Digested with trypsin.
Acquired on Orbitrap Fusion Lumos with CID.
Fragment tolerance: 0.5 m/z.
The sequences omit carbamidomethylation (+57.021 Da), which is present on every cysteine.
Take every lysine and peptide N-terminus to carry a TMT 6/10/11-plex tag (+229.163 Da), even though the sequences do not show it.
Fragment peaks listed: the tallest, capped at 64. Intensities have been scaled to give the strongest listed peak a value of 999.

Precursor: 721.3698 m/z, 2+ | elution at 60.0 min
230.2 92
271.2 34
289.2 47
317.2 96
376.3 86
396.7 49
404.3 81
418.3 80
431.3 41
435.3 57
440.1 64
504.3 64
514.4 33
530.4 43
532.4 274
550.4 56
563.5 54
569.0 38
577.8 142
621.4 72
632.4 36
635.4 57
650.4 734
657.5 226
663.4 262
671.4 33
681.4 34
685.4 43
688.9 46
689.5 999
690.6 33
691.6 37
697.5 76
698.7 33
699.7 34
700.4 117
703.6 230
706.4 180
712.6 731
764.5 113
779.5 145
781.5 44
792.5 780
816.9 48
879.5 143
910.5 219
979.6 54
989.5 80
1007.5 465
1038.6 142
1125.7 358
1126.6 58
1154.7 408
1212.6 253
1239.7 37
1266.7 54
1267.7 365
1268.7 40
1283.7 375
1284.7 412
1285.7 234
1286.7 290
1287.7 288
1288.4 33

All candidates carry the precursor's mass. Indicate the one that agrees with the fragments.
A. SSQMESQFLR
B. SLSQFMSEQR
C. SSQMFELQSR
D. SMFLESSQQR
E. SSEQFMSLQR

A: SSQMESQFLR. Matched b and y fragment ions: 16 for A, 6 for B, 11 for C, 5 for D and 7 for E.

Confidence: high
Interpreted peaks:
y2-NH3	271.2
a1	289.2
b1	317.2
a2	376.3
b2	404.3
y3-NH3	418.3
y3	435.3
a3	504.3
b3-H2O	514.4
b3	532.4
y4	563.5
y5-H2O	632.4
a4	635.4
y5	650.4
b4	663.4
p-H2O 2+	712.6
a5	764.5
y6	779.5
b5	792.5
b6	879.5
y7	910.5
a7	979.6
b7-H2O	989.5
b7	1007.5
y8	1038.6
y9	1125.7
b8	1154.7
a9	1239.7
b9	1267.7
b9 13C	1268.7